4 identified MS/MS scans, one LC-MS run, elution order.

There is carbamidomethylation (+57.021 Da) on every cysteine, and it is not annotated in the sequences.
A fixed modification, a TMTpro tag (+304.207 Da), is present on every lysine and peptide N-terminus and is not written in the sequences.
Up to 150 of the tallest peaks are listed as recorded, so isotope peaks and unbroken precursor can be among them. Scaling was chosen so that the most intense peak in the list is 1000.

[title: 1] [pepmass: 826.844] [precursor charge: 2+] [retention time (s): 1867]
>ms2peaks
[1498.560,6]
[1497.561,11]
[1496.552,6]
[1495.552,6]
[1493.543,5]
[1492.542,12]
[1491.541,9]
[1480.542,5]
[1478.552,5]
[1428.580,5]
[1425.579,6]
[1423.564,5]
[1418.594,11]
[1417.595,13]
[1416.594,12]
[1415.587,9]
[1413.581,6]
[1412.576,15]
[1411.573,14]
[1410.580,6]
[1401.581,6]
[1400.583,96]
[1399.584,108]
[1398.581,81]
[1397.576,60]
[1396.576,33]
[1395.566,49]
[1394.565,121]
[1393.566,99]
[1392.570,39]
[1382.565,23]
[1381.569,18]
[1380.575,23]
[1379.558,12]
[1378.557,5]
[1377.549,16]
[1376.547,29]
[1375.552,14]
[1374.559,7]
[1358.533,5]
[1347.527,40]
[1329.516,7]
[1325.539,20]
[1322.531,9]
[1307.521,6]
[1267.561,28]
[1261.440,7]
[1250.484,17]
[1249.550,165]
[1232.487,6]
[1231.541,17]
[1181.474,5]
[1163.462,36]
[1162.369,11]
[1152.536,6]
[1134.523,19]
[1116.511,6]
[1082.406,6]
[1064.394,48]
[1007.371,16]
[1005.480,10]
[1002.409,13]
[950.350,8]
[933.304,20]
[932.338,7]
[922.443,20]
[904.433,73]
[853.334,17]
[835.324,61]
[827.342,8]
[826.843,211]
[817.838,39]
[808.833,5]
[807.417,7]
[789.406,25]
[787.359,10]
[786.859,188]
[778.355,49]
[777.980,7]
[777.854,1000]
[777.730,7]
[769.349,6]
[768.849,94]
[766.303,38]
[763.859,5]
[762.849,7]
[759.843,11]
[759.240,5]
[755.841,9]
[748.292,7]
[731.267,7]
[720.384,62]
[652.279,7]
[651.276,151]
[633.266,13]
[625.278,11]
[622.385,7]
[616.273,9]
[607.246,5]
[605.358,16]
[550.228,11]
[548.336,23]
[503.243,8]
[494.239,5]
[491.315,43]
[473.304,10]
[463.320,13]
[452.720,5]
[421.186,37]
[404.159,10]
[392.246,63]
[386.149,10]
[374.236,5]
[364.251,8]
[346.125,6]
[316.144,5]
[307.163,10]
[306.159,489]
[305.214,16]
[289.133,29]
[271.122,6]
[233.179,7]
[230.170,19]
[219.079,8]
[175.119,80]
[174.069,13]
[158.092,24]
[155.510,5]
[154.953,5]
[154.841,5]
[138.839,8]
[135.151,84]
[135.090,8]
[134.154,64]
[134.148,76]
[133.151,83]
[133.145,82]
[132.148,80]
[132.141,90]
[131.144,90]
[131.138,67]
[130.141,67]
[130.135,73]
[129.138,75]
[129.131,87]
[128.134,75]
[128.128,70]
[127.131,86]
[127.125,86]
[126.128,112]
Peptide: SVGGDS(+79.97)DTEDMR
Estimated confidence: firm
Also possible: -
Peak identities:
126.128 reporter ion
127.125 reporter ion
127.131 reporter ion
128.128 reporter ion
128.134 reporter ion
129.131 reporter ion
129.138 reporter ion
130.135 reporter ion
130.141 reporter ion
131.138 reporter ion
131.144 reporter ion
132.141 reporter ion
132.148 reporter ion
133.145 reporter ion
133.151 reporter ion
134.148 reporter ion
134.154 reporter ion
135.151 reporter ion
158.092 y1-NH3+
175.119 y1+
289.133 y2-NH3+
305.214 intact tag
306.159 y2+
307.163 y2+ isotope
346.125 int. DTE
364.251 a1+
392.246 b1+
404.159 y3-NH3+
421.186 y3+
463.320 a2+
473.304 b2-H2O+
491.315 b2+
548.336 b3+
550.228 y4+
605.358 b4+
633.266 y5-H2O+
651.276 y5+
652.279 y5+ isotope
720.384 b5+
748.292 y6-H2O+
766.303 y6+
777.854 precursor-H3PO4++
778.355 precursor-H3PO4++ isotope
789.406 b6-H3PO4+
817.838 precursor-H2O++
826.843 precursor++
827.342 precursor++ isotope
835.324 y7-H3PO4+
904.433 b7-H3PO4+
933.304 y7+
950.350 y8-H3PO4+
1002.409 b7+
1005.480 b8-H3PO4+
1007.371 y9-H3PO4+
1064.394 y10-H3PO4+
1134.523 b9-H3PO4+
1162.369 y10+
1163.462 y11-H3PO4+
1249.550 b10-H3PO4+
1261.440 y11+
1329.516 b10-H2O+
1347.527 b10+

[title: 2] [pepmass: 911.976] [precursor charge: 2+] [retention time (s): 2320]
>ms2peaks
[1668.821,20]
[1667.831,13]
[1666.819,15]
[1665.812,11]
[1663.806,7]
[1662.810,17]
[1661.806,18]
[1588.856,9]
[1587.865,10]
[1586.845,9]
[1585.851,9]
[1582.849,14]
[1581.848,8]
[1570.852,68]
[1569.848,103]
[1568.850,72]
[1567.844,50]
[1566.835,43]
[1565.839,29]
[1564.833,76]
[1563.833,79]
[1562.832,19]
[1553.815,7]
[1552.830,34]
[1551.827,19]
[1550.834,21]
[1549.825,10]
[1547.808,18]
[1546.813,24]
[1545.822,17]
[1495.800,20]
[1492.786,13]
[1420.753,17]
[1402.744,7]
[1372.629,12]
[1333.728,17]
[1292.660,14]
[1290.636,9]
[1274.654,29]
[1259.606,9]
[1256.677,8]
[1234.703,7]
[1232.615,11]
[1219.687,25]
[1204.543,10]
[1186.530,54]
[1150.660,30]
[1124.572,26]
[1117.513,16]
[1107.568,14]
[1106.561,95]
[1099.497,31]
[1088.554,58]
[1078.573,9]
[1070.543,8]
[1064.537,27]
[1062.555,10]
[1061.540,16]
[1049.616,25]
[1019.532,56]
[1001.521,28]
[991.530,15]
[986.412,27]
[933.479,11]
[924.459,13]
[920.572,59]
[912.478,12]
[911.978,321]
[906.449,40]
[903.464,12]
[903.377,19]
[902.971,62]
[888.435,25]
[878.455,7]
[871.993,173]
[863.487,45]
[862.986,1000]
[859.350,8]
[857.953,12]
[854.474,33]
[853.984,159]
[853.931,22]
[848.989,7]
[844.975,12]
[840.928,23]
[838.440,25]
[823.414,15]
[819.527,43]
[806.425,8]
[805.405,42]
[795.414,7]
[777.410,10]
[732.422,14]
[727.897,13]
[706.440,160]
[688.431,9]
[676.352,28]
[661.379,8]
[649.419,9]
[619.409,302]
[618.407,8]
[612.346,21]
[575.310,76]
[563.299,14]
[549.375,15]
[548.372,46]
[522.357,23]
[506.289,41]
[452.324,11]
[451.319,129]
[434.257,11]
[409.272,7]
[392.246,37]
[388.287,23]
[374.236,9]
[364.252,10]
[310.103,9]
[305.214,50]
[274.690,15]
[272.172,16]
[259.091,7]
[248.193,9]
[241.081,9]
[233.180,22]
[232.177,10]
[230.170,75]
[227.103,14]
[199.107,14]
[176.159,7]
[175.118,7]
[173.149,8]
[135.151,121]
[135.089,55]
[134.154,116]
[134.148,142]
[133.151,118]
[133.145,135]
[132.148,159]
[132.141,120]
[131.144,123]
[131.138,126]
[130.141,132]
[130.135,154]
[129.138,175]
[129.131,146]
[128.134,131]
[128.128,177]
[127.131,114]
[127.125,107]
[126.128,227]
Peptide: SNS(+79.97)TETLSPAK
Estimated confidence: firm
Also possible: -
Peak identities:
126.128 reporter ion
127.125 reporter ion
127.131 reporter ion
128.128 reporter ion
128.134 reporter ion
129.131 reporter ion
129.138 reporter ion
130.135 reporter ion
130.141 reporter ion
131.138 reporter ion
131.144 reporter ion
132.141 reporter ion
132.148 reporter ion
133.145 reporter ion
133.151 reporter ion
134.148 reporter ion
134.154 reporter ion
135.151 reporter ion
305.214 intact tag
364.252 a1+
392.246 b1+
451.319 y1+
452.324 y1+ isotope
506.289 b2+
522.357 y2+
575.310 b3-H3PO4+
619.409 y3+
676.352 b4-H3PO4+
688.431 y4-H2O+
706.440 y4+
805.405 b5-H3PO4+
819.527 y5+
862.986 precursor-H3PO4++
863.487 precursor-H3PO4++ isotope
902.971 precursor-H2O++
903.377 b5+
906.449 b6-H3PO4+
911.978 precursor++
912.478 precursor++ isotope
920.572 y6+
986.412 b6-H2O+
1019.532 b7-H3PO4+
1049.616 y7+
1099.497 b7-H2O+
1106.561 b8-H3PO4+
1107.568 b8-H3PO4+ isotope
1117.513 b7+
1150.660 y8+
1186.530 b8-H2O+
1204.543 b8+
1219.687 y9-H3PO4+
1274.654 b10-H3PO4+
1333.728 y10-H3PO4+
1372.629 b10+

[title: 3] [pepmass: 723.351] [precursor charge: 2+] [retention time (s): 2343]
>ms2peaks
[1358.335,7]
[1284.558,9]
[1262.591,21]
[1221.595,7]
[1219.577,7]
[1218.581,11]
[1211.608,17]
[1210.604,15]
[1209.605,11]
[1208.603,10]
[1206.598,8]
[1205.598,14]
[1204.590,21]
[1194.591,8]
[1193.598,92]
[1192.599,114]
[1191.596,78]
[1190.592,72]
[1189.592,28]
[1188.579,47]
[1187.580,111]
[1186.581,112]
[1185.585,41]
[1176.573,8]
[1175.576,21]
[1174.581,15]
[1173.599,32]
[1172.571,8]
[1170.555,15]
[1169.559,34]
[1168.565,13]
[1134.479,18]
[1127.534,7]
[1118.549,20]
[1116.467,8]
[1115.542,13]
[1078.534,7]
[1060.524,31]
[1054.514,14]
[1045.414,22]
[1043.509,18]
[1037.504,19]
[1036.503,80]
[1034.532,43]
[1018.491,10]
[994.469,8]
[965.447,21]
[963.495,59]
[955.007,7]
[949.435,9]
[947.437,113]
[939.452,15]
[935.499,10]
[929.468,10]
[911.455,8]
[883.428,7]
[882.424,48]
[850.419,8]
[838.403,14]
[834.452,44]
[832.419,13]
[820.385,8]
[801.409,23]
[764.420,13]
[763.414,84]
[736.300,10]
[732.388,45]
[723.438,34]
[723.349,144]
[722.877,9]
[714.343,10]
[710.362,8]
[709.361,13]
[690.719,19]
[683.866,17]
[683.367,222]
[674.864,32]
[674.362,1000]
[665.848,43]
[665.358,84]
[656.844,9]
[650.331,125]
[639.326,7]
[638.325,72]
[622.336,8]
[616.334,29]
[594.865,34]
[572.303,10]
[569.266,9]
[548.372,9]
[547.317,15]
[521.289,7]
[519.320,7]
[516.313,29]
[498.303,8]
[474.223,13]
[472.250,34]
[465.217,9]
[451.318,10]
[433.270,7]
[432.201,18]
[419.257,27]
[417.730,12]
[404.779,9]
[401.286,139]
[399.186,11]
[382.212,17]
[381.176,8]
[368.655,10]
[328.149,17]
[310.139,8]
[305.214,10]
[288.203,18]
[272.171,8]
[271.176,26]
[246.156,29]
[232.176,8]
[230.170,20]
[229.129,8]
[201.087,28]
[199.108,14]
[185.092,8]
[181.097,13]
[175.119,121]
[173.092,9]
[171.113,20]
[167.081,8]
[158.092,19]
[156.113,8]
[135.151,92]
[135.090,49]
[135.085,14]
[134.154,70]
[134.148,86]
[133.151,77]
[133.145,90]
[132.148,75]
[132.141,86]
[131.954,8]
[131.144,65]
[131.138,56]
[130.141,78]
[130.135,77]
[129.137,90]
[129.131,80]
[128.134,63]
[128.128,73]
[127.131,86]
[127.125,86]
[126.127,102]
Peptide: NQS(+79.97)SEDILR
Estimated confidence: firm
Also possible: -
Peak identities:
126.127 reporter ion
127.125 reporter ion
127.131 reporter ion
128.128 reporter ion
128.134 reporter ion
129.131 reporter ion
129.137 reporter ion
130.135 reporter ion
130.141 reporter ion
131.138 reporter ion
131.144 reporter ion
132.141 reporter ion
132.148 reporter ion
133.145 reporter ion
133.151 reporter ion
134.148 reporter ion
134.154 reporter ion
135.151 reporter ion
158.092 y1-NH3+
175.119 y1+
271.176 y2-NH3+
288.203 y2+
305.214 intact tag
401.286 y3+
419.257 b1+
498.303 y4-H2O+
516.313 y4+
519.320 a2+
547.317 b2+
616.334 b3-H3PO4+
674.362 precursor-H3PO4++
674.864 precursor-H3PO4++ isotope
714.343 precursor-H2O++
723.349 precursor++
732.388 y6+
801.409 y7-H3PO4+
832.419 b5-H3PO4+
929.468 y8-H3PO4+
947.437 b6-H3PO4+
1045.414 b6+
1060.524 b7-H3PO4+
1173.599 b8-H3PO4+

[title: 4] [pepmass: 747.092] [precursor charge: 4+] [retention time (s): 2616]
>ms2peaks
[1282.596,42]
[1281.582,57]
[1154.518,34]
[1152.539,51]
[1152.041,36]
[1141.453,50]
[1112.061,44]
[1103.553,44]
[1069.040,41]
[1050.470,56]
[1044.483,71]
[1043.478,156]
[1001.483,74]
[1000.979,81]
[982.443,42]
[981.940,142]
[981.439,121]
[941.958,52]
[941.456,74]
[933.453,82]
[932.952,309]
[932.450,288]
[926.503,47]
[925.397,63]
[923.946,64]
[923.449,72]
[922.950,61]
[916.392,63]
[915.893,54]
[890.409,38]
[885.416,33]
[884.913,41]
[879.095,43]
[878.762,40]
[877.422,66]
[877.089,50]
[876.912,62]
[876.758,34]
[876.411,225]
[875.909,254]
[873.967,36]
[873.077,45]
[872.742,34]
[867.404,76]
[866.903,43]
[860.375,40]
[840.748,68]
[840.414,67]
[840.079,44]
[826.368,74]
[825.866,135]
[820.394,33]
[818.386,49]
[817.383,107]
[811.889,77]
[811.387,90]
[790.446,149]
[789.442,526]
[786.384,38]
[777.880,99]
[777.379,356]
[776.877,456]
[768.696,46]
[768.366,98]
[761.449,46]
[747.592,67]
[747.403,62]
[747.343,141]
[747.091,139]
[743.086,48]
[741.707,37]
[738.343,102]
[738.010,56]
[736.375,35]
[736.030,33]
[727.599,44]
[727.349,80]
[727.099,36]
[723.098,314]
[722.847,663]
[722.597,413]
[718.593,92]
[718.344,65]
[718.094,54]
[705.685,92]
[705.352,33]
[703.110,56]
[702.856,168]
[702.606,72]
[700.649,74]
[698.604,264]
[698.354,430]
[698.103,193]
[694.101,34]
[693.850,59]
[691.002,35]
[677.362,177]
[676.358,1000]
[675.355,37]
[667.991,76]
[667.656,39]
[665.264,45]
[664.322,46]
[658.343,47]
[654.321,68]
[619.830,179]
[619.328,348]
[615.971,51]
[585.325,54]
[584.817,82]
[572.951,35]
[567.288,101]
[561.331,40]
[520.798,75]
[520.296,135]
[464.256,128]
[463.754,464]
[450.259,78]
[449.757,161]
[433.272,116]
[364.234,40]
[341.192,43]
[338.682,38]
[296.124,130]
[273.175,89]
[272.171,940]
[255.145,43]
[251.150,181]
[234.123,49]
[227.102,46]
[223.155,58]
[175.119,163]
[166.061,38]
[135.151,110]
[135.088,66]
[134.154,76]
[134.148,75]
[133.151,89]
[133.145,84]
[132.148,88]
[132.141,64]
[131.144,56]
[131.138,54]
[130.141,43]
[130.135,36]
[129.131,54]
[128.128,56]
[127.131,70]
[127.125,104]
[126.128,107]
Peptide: QQDLHLES(+79.97)PQRQPEYSPES(+79.97)PR
Estimated confidence: firm
Also possible: -
Peak identities:
126.128 reporter ion
127.125 reporter ion
127.131 reporter ion
128.128 reporter ion
129.131 reporter ion
130.135 reporter ion
130.141 reporter ion
131.138 reporter ion
131.144 reporter ion
132.141 reporter ion
132.148 reporter ion
133.145 reporter ion
133.151 reporter ion
134.148 reporter ion
134.154 reporter ion
135.151 reporter ion
175.119 y1+
223.155 int. LH-CO
227.102 int. PE
251.150 int. LH
255.145 y2-NH3+
272.171 y2+
273.175 y2+ isotope
341.192 y3-H3PO4+
364.234 int. LHL
433.272 b1+
463.754 b5++
464.256 b5++ isotope
520.296 b6++
520.798 b6++ isotope
561.331 b2+
567.288 y5-H3PO4+
572.951 b11+++
584.817 b7++
619.328 b8-H3PO4++
619.830 b8-H3PO4++ isotope
654.321 y6-H3PO4+
658.343 b3-H2O+
664.322 y11-H3PO4++
665.264 y5+
676.358 b3+
677.362 b3+ isotope
691.002 b14+++
722.597 precursor-H3PO4++++
722.847 precursor-H3PO4++++ isotope
723.098 precursor-H3PO4++++ 2nd isotope
736.375 int. PQRQPE
747.091 precursor++++
747.343 precursor++++ isotope
747.592 precursor++++ 2nd isotope
761.449 a4+
776.877 y13-H3PO4++
777.379 y13-H3PO4++ isotope
777.880 y13-H3PO4++ 2nd isotope
789.442 b4+
790.446 b4+ isotope
817.383 y7-H3PO4+
818.386 y7-H3PO4+ isotope
825.866 y13++
826.368 y13++ isotope
860.375 y14-H3PO4++
873.967 b12-H3PO4++
922.950 b12++
923.449 b12++ isotope
923.946 b12++ 2nd isotope
926.503 b5+
981.439 y16-H3PO4++
981.940 y16-H3PO4++ isotope
982.443 y16-H3PO4++ 2nd isotope
1043.478 y9-H3PO4+
1044.483 y9-H3PO4+ isotope
1112.061 b16-H3PO4++
1141.453 y9+
1152.041 b16-H2O++
1152.539 b16-H2O++ isotope

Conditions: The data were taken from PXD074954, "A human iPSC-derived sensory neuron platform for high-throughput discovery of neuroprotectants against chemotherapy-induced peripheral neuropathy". Derived from Homo sapiens. SDS lysis, reduction/alkylation, methanol/chloroform precipitation, Lys-C/trypsin digestion, Fe-NTA phosphopeptide enrichment, TMTpro 18plex labelling, high-pH reversed-phase fractionation into 24 fractions, LC-MS/MS on Orbitrap Ascend. Sample details: run type: fraction series; extract: Fe-NTA phosphopeptide enrichment; fraction: 17. Digestion enzyme: trypsin. How were the spectra acquired? On Orbitrap Ascend, using HCD.